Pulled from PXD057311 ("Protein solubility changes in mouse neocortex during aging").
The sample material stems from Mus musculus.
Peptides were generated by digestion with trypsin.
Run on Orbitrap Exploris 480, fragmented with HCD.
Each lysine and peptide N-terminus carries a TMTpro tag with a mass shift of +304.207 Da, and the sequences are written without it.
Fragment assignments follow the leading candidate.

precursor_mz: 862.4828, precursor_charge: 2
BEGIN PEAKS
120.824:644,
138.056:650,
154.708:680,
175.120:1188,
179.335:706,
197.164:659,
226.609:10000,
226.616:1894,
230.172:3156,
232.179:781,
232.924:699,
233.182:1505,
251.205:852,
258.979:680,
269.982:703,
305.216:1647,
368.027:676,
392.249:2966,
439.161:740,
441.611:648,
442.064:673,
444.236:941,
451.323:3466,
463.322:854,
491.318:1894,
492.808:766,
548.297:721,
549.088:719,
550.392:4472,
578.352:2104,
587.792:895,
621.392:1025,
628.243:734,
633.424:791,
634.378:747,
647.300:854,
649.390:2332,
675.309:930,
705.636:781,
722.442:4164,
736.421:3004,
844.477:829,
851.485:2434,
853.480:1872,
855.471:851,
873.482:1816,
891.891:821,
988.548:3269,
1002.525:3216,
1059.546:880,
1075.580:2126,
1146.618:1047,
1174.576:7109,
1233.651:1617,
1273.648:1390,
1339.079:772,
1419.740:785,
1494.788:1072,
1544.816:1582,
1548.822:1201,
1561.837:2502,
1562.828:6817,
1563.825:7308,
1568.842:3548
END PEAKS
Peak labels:
451.323  y1 +K
550.392  y2 +V
722.442  y4 +GD
851.485  y5 +E
988.548  y6 +H
1075.580  y7 +S
1146.618  y8 +A
1233.651  y9 +S
392.249  b1 +S
491.318  b2 +V
578.352  b3 +S
649.390  b4 +A
736.421  b5 +S
873.482  b6 +H
1002.525  b7 +E
1059.546  b8 +G
1174.576  b9 +D
587.792  b9++
1273.648  b10 +V
855.471  b6-H2O
463.322  a2
621.392  a4
853.480  precursor-H2O++
439.161  internal HEGD
305.216  tag ion
Ranking:
1. SVSASHEGDVK [99%]
Chemical formula: C61[13C]14H124N16[15N]4O25; Monoisotopic mass: 1722.9398 Da; Precursor mass error: +6.5 ppm; Explained intensity: 48%; Cleavages seen: 10 of 10; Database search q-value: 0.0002; Residues whose order the peaks leave open: none